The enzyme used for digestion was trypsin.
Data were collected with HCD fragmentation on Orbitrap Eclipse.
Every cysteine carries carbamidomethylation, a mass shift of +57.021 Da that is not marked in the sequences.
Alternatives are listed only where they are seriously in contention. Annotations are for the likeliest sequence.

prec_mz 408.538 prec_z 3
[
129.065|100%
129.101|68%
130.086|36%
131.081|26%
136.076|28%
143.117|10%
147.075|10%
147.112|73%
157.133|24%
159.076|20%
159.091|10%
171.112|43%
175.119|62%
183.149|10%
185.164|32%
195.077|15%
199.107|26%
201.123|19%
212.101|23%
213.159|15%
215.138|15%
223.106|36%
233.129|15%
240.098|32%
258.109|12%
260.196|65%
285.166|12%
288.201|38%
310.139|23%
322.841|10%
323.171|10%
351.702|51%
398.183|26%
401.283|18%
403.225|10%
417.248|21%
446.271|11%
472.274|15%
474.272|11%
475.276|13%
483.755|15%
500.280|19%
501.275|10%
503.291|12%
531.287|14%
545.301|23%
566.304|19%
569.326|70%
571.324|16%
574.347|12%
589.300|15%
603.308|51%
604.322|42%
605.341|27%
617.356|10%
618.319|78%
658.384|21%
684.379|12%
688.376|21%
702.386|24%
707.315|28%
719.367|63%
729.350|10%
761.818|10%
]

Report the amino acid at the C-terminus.
Lysine, written K.

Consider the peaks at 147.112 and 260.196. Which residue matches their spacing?
The gap comes to 113.084. The residue that fits is leucine or isoleucine (L/I), residue mass 113.084.

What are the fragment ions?
* 147.112 = y1+
* 569.326 = y5+
* 129.101 = y1-H2O+
* 260.196 = y2+
* 130.086 = y1-NH3+
* 240.098 = b2-H2O+
* 707.315 = PYHPPD internal
* 136.076 = imm Y
* 398.183 = PYH internal
* 310.139 = PPD internal
* 688.376 = y6-H2O+
* 472.274 = y4+
* 483.755 = y8++
* 258.109 = b2+
* 285.166 = y5++

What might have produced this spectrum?
EQPYHPPDIK (confidence 0.99)